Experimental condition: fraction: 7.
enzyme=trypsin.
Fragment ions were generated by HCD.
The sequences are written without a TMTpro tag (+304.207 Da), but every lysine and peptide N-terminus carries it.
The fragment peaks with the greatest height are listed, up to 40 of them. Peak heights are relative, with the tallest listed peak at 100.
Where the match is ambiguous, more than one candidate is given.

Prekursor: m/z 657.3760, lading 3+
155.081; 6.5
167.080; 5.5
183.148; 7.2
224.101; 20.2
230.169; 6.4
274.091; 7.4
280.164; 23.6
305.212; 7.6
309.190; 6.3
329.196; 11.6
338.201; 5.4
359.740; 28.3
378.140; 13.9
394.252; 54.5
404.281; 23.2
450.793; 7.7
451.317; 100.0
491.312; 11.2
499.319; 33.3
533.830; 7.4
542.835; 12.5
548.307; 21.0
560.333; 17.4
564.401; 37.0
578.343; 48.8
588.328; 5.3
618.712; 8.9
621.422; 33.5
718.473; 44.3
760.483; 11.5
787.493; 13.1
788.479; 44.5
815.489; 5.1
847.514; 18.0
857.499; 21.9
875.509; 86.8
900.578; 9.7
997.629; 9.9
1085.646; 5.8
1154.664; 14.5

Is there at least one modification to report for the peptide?
Yes. Modification(s): phosphorylation on S9.

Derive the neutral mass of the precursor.
The expression (m/z − 1.00728) × 3 evaluates to 1969.106 Da.

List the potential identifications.
VSSPLSPLS[Phospho]PGIK
Posterior probability: 99%
Competing matches: none

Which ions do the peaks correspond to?
ion	m/z
int(PG)	155.08
whole tag	305.21
y4^2	359.74
int(PLS[Phospho])	378.14
y5-98^2	394.25
b1	404.28
y6-98^2	450.79
y1	451.32
b2	491.31
y7-98^2	499.32
y8-98^2	542.84
y7^2	548.31
b3-18	560.33
y2	564.40
b3	578.34
y3	621.42
y4	718.47
a5	760.48
y5-98	787.49
b5	788.48
a6	847.51
b6-18	857.50
b6	875.51
y6-98	900.58
y7-98	997.63
b8	1085.65
b9-98	1154.66